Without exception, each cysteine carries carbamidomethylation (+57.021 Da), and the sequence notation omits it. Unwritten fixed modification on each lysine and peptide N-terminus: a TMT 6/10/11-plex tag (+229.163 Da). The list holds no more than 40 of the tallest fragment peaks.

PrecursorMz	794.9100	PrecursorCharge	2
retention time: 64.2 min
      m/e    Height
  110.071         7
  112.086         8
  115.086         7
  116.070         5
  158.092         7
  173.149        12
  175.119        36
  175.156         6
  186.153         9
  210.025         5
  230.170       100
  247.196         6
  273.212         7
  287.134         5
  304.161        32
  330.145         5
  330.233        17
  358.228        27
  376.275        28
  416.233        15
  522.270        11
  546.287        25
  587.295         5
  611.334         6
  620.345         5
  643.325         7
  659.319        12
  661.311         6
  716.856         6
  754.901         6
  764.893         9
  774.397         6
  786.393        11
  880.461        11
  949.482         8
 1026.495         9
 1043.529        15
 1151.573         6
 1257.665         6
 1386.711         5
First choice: ADQDRLDLEER
Confidence: 99%
Modifications: only the fixed ones
Molecular formula: C62[13C]4H110N19[15N]O25
Theoretical neutral mass: 1587.8056 Da
Share of listed intensity explained: 61%
Backbone bonds with an ion: 7 of 10
Organism: Homo sapiens
Stretches of unproven order: A1-D2, Q3-D4, L8-E9
Fragment annotation:
mz,ion
112.09,R-NH3 immonium
158.09,y1-NH3
175.12,y1
230.17,cleaved tag
273.21,a1
287.13,y2-NH3
304.16,y2
416.23,b2
522.27,b7++
546.29,y4
587.30,y9++
643.33,b9++
659.32,b4
661.31,y5
774.40,y6
786.39,parent-NH3++
1026.50,b7-NH3
1043.53,b7

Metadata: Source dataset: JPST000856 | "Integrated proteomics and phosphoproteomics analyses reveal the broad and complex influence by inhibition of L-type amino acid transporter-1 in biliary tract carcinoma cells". Biological source: Homo sapiens. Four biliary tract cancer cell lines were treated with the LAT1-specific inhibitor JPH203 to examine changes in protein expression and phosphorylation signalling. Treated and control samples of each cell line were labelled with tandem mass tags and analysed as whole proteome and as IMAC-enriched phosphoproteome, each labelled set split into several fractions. Sample details: strain: HuCCT1; material: biliary tract cancer cells; extract: whole proteome. Protease for the digest: trypsin. The experiment used Q Exactive as its mass spectrometer.